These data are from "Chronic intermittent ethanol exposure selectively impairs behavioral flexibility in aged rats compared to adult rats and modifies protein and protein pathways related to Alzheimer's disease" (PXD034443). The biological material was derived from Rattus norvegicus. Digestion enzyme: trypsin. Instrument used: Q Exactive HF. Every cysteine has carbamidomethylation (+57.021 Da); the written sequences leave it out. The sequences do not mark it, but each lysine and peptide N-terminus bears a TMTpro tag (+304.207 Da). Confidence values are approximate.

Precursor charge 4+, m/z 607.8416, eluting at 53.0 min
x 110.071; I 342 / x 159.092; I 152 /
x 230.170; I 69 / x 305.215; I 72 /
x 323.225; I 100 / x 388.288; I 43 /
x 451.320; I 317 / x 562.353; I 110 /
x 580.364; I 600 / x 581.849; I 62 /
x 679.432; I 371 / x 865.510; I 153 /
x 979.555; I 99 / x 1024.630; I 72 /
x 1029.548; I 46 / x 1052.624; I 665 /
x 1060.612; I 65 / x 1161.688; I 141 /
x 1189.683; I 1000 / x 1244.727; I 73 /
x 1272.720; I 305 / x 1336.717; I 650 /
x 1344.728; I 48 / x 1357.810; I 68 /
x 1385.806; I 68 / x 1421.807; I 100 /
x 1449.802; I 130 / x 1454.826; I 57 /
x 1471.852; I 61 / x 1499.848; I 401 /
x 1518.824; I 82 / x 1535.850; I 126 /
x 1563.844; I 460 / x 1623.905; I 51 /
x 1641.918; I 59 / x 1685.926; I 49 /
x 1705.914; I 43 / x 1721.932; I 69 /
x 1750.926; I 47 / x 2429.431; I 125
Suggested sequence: KEGEHM[Oxidation]INWVEK (confidence 0.99)
Modified residues: oxidation on M6; Chemical formula: C90[13C]21H177N21[15N]6O30S; Calculated mass: 2427.3402 Da; Error: -1.2 ppm; Matched intensity: 85%; Measured neutral mass: 2427.337 Da
Peak annotations: b5 1189.683; b4 1052.624; b6 1336.717; y2 580.364; b8 1563.844; b8-CH4SO 1499.848; y3 679.432; imm(H) 110.071; y1 451.320; b6-CH4SO 1272.720; y4 865.510; imm(W) 159.092; a5 1161.688; b7 1449.802; a8 1535.850; y2-H2O 562.353; a7 1421.807; y5 979.555; tag ion 305.215; a4 1024.630; b7-CH4SO 1385.806; b9-CH4SO 1685.926